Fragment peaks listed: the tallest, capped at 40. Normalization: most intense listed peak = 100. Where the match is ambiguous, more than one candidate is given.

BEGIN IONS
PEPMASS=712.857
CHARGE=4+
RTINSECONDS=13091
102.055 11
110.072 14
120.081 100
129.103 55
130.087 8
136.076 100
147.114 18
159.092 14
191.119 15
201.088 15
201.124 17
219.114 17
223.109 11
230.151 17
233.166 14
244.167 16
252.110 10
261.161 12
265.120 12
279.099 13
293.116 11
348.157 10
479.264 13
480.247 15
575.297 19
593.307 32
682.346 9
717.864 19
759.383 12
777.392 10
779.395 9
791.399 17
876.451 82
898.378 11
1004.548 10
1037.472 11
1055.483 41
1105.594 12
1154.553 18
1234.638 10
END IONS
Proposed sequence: EIVHNPSYDVLFAEETKPGLEGFEK (99%)
Modifications: none; Elemental formula: C130H194N30O42; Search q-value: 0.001; Measured neutral mass: 2847.399 Da
What each peak is: [(147.114, "y1+"), (480.247, "y4+"), (779.395, "y7+"), (876.451, "y8+"), (1004.548, "y9+"), (1105.594, "y10+"), (1234.638, "y11+"), (682.346, "y12++"), (717.864, "y13++"), (791.399, "y14++"), (479.264, "b4+"), (593.307, "b5+"), (777.392, "b7+"), (1055.483, "b9+"), (1154.553, "b10+"), (129.103, "y1-H2O+"), (130.087, "y1-NH3+"), (575.297, "b5-H2O+"), (759.383, "b7-H2O+"), (1037.472, "b9-H2O+"), (102.055, "a1+"), (191.119, "int FA-CO"), (201.088, "int AE"), (219.114, "int FA"), (230.151, "int TK"), (233.166, "int LF-CO"), (252.110, "int HN"), (261.161, "int LF"), (279.099, "int YD"), (348.157, "int PSY"), (110.072, "Imm-H"), (120.081, "Imm-F"), (136.076, "Imm-Y")]

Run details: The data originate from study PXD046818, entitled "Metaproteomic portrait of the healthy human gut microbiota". Sample details: organism: human gut metagenome; material: feces; clinical group: healthy. The peptides come from proteins digested with trypsin. Recorded with HCD fragmentation (instrument: orbitrap).